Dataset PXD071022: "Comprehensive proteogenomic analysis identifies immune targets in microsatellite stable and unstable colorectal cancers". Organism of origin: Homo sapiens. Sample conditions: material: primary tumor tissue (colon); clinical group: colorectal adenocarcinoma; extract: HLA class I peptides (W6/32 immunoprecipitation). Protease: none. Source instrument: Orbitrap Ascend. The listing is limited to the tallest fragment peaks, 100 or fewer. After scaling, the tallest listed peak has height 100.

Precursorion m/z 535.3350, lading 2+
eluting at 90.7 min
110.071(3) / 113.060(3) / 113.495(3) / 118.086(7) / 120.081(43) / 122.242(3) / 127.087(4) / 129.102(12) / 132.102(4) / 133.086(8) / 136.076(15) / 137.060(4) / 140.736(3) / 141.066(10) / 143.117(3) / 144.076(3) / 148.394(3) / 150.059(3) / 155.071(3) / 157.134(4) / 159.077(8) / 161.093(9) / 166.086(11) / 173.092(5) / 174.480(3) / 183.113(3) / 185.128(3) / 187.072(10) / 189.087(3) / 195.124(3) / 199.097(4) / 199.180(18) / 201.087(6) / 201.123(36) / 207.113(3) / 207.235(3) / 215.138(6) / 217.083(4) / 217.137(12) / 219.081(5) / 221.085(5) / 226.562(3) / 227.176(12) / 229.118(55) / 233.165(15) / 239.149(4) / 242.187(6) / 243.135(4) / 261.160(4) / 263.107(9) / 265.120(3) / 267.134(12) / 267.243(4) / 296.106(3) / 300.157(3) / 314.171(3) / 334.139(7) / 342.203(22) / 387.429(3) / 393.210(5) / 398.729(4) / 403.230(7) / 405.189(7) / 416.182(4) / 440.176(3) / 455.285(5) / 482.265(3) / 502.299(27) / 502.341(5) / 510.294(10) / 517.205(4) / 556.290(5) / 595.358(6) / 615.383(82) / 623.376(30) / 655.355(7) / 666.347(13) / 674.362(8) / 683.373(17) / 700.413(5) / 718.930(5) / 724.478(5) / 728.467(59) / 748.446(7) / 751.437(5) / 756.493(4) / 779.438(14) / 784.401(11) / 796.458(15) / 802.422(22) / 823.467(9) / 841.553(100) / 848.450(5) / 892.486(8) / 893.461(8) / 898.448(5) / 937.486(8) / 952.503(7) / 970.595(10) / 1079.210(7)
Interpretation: VELIIVREV, probability 0.99
Molecular formula: C49H88N12O14
Cleavages seen: 7 of 8
Measured neutral mass: 1068.655 Da
Residues the ladder does not order: R7-E8
Annotation:
y1: 118.086
a2: 201.123
b2: 229.118
b3: 342.203
y3: 403.230
b4: 455.285
y4: 502.299
y5: 615.383
y6: 728.467
y7: 841.553
y8: 970.595